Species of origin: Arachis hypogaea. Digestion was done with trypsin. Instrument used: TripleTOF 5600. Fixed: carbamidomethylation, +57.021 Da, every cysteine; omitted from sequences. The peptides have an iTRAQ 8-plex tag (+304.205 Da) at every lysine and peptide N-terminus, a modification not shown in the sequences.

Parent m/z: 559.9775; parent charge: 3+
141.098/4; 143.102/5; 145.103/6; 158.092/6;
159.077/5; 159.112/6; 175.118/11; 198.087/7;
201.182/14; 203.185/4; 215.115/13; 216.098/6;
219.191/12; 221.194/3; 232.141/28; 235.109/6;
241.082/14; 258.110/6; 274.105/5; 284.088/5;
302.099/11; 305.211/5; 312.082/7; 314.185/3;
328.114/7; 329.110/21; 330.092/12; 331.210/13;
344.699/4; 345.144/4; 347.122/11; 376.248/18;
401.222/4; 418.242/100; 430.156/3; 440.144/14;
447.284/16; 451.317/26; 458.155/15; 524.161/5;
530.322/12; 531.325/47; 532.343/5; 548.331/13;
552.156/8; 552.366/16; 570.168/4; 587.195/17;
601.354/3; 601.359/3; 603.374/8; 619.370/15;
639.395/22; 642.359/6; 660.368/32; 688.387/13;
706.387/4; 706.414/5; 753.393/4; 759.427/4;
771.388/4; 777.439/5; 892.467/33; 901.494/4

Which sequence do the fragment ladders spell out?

Neutral mass 1676.911 Da (precursor m/z 559.9775, 3+).

y-ion ladder, read starting at the C-terminus, from H2O plus a proton (19.018):
y1 451.317: +432.299 = K(+304.21)
y2 552.366: +101.049 = T
y3 639.395: +87.029 = S
y5 901.494: +262.099 = a gap consistent with D + F, or M + M
From: last y ion; to: whole peptide (MH+); difference: 776.42 = residues not identified by this step

Take a proton (1.007) as the start and read the b series from the N-terminus:
b1 376.248: +375.241 = A with the terminal +304.21
b2 447.284: +71.036 = A
b3 548.331: +101.047 = T
b4 619.370: +71.039 = A
b6 777.439: +158.069 = a gap consistent with A + S, or G + T
b7 892.467: +115.028 = D

b 892.467 plus y 639.395 differs from the neutral mass plus two protons by 147.06 = F

These steps get as far as AATA[158.069]DFSTK, leaving the gaps open.

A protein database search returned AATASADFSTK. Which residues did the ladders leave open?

- SA: calculated 158.069, observed 158.069
Whole peptide: calculated 1676.919 Da, measured 1676.911.

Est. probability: 99%
Peaks accounted for:
451.317 → y1
552.366 → y2
639.395 → y3
901.494 → y5
376.248 → b1
447.284 → b2
548.331 → b3
619.370 → b4
777.439 → b6
892.467 → b7
530.322 → b3-H2O
601.359 → b4-H2O
688.387 → b5-H2O
759.427 → b6-H2O
274.105 → internal SAD
305.211 → cleaved tag